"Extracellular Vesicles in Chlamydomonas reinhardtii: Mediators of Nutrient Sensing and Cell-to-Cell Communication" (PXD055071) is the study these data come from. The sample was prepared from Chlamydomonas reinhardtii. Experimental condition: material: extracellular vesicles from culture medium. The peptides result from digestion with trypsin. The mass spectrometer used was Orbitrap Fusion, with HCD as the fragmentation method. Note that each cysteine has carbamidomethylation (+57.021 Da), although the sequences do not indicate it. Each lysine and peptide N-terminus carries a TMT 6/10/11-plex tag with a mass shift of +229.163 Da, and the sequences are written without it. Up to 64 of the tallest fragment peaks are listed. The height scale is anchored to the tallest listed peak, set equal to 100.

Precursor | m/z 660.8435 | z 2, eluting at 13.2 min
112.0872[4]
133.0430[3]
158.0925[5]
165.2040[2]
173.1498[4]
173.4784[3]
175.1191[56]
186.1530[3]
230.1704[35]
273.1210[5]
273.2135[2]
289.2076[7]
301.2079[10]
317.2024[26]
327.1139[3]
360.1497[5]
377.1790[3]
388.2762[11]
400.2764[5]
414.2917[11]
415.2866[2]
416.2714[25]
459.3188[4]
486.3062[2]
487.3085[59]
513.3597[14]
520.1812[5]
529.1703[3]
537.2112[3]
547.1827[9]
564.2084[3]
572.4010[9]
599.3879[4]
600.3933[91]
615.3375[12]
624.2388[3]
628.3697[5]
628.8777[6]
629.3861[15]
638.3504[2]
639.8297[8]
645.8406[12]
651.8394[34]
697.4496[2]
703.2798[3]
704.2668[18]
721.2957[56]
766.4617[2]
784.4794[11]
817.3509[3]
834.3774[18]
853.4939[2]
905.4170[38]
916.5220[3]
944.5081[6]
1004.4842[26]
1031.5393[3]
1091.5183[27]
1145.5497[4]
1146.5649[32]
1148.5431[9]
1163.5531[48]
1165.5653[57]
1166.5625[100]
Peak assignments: {"175.1191": "y1", "377.1790": "y3", "537.2112": "y4", "624.2388": "y5", "721.2957": "y6", "834.3774": "y7", "905.4170": "y8", "1004.4842": "y9", "317.2024": "b1", "416.2714": "b2", "487.3085": "b3", "600.3933": "b4", "697.4496": "b5", "784.4794": "b6", "944.5081": "b7", "1031.5393": "b8", "1146.5649": "b9", "158.0925": "y1-17", "273.1210": "y2-17", "360.1497": "y3-17", "520.1812": "y4-17", "703.2798": "y6-18", "704.2668": "y6-17", "817.3509": "y7-17", "766.4617": "b6-18", "289.2076": "a1", "388.2762": "a2", "459.3188": "a3", "572.4010": "a4", "651.8394": "parent-18^2", "547.1827": "PSCSD internal", "112.0872": "R-17 immonium", "133.0430": "C(cam) immonium", "230.1704": "whole tag"}
Peptide call: SVALPSCSDR
Conf.: 99%
Chemical formula: C51[13C]4H94N15[15N]O19S | Calculated monoisotopic mass: 1319.6706 Da | Error: +1.4 ppm | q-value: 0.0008 | Source protein: CUB domain-containing protein (CHLRE_02g094600v5, A0A2K3E1H0) | Residues: 1447-1456 | Neutral mass: 1319.672 Da